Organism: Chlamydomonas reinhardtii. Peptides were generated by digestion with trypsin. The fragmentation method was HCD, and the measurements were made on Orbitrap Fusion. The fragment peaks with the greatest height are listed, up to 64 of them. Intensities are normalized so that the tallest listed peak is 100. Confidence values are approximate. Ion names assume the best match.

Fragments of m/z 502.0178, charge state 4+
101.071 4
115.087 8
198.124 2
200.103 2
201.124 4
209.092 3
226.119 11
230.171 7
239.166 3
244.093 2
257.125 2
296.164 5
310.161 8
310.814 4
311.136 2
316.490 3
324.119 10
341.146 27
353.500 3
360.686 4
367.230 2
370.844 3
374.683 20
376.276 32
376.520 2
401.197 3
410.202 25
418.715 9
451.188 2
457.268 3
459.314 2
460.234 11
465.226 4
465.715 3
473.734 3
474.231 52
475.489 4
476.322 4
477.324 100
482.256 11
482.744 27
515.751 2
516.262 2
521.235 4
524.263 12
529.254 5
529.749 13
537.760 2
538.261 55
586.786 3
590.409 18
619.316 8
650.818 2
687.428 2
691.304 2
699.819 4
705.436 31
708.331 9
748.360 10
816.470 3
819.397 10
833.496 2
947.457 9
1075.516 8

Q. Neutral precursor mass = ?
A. (m/z − 1.00728) × 4 = 2004.042 Da.

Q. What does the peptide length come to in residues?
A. A total of 13 residues.

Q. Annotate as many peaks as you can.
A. 477.324 y(2) | 538.261 b(7)++ | 474.231 b(6)++ | 376.276 y(1) | 705.436 y(4) | 341.146 int PQD | 410.202 b(5)++ | 374.683 b(4)++ | 590.409 y(3) | 529.749 b(7)-NH3++ | 482.256 b(2) | 226.119 int QP | 819.397 b(5) | 748.360 b(4) | 947.457 b(6) | 708.331 b(10)++ | 619.316 b(3) | 1075.516 b(7) | 310.161 b(3)++ | 230.171 cleaved tag | 529.254 b(7)-H2O++ | 465.226 b(6)-H2O++ | 699.819 b(10)-NH3++ | 101.071 Q immonium | 586.786 b(8)++ | 465.715 b(6)-NH3++ | 316.490 b(6)+++ | 816.470 y(5)-NH3 | 239.166 y(2)++ | 457.268 y(6)-NH3++ | 401.197 b(5)-H2O++ | 687.428 y(4)-H2O | 257.125 int QQ | 244.093 int QD | 367.230 b(1) | 200.103 int AQ | 459.314 y(2)-H2O | 198.124 int QP-CO | 650.818 b(9)++ | 833.496 y(5)

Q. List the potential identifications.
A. [+229.1629]-HDHEAQQPQDITK[+229.1629] (confident)

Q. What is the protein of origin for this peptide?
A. Uncharacterized protein (CHLRE_06g264350v5, A8HWZ6), residues 192 to 204.

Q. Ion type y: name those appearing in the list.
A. y1, y2, y3, y4 and y5.